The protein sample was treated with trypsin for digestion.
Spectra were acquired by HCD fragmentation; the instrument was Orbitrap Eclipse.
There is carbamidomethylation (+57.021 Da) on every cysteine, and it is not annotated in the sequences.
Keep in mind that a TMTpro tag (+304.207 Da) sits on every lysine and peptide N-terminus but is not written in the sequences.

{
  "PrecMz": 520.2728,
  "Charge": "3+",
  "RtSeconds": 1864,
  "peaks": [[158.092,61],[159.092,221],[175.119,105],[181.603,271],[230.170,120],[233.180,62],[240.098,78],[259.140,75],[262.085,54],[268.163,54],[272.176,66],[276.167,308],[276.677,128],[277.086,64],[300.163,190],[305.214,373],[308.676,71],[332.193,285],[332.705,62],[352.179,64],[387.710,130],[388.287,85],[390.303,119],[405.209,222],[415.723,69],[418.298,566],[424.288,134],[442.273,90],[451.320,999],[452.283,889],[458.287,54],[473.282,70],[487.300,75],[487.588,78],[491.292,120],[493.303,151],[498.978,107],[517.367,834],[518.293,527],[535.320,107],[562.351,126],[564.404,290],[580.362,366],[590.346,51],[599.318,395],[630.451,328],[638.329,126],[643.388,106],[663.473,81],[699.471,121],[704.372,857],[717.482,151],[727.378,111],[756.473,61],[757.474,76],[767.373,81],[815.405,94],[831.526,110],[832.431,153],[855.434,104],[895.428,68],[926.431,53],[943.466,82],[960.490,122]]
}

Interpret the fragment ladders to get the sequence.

With m/z 520.2728 and charge 3+, the precursor has a neutral mass of 1557.797 Da.

For the y series, read from the C-terminus and start from water plus a proton (19.018):
y1 175.119: +156.101 = R
y2 276.167: +101.048 = T
y3 405.209: +129.042 = E
y4 518.293: +113.084 = L/I
y5 704.372: +186.079 = W
y6 832.431: +128.059 = Q
y7 960.490: +128.059 = Q
MH+ exceeds the last y ion by 598.31, corresponding to a gap, perhaps F + M(+15.99), or M + Y, after taking off the terminal +304.21

The b-ion series, read from the N-terminus, with a start of 1.007 (one proton):
b1 452.283: +451.276 = F with the terminal +304.21
b2 599.318: +147.035 = M(+15.99)
b3 727.378: +128.060 = Q
b4 855.434: +128.056 = Q

Calculated mass 1557.793 Da; matched peptide FM[Oxidation]QQWLETR. These steps cannot tell L from I.

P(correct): 99%
Assignments:
175.119	y1
276.167	y2
405.209	y3
518.293	y4
704.372	y5
832.431	y6
960.490	y7
452.283	b1
599.318	b2
727.378	b3
855.434	b4
158.092	y1-NH3
259.140	y2-NH3
815.405	y6-NH3
943.466	y7-NH3
535.320	b2-CH4SO
424.288	a1
159.092	imm W
305.214	intact tag